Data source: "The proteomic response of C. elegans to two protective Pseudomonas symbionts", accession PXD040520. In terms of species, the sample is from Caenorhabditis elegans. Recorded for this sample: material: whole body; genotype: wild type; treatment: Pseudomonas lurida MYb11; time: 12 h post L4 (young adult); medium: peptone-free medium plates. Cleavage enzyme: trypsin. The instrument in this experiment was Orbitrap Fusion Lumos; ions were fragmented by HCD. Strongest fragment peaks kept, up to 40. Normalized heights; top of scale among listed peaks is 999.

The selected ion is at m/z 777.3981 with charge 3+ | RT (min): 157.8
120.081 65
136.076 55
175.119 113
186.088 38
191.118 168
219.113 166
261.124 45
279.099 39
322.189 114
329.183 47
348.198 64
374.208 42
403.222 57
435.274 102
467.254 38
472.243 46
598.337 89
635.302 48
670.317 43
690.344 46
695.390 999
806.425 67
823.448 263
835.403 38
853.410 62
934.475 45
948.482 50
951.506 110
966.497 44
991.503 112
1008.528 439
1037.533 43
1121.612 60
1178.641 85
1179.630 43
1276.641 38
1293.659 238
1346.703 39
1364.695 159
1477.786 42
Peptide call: AFLGSVDYLAN[Deamidated]GLGQQPYLFR
Reliability: 95%
Calculated monoisotopic mass: 2329.1743 Da
Precursor mass error: -0.8 ppm
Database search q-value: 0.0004
Protein match: Proteasome subunit beta type-2 (pbs-4, P91477)
Protein's organism: Caenorhabditis elegans
Observed mass: 2329.172 Da
Marked peaks:
mz,ion
120.081,immonium F
136.076,immonium Y
175.119,y1
186.088,internal GQ
191.118,a2
219.113,b2
261.124,internal PY
279.099,internal DY
322.189,y2
348.198,y5 2+
374.208,internal PYL
435.274,y3
598.337,y4
690.344,b7
695.390,y5
806.425,y6-NH3
823.448,y6
835.403,b8-H2O
853.410,b8
934.475,y7-NH3
948.482,b9-H2O
951.506,y7
966.497,b9
991.503,y8-NH3
1008.528,y8
1037.533,b10
1121.612,y9
1178.641,y10
1276.641,y11-NH3
1293.659,y11
1364.695,y12
1477.786,y13